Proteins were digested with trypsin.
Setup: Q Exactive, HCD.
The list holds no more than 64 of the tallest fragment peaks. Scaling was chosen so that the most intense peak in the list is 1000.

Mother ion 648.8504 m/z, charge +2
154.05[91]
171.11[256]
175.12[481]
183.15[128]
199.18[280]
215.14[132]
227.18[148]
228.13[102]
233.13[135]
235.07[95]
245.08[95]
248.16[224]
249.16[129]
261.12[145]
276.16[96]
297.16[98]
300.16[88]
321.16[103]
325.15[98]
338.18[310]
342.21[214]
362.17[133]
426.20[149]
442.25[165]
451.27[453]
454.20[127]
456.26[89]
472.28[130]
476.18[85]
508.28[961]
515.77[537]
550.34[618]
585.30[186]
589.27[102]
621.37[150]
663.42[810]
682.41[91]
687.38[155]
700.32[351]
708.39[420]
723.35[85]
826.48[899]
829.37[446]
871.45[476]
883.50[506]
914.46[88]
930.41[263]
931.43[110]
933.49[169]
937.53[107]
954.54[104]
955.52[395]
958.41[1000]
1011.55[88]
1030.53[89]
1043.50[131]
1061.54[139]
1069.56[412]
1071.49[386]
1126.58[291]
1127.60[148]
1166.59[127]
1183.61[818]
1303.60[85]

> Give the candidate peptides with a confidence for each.
LGGNEYLVIYR [99%]

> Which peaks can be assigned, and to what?
175.12: y1 | 338.18: y2 | 451.27: y3 | 550.34: y4 | 663.42: y5 | 826.48: y6 | 955.52: y7 | 1069.56: y8 | 1126.58: y9 | 1183.61: y10 | 171.11: b2 | 228.13: b3 | 321.16: y2-NH3 | 1166.59: y10-NH3 | 325.15: b4-NH3 | 454.20: b5-NH3
Likely co-fragmented peptide: RGEIEDEELYSLPYTK (3+, m/z 647.99): 248.16: y2 | 456.26: b4 | 508.28: y4 | 585.30: b5 | 700.32: b6 | 708.39: y6 | 829.37: b7 | 871.45: y7 | 958.41: b8 | 1071.49: b9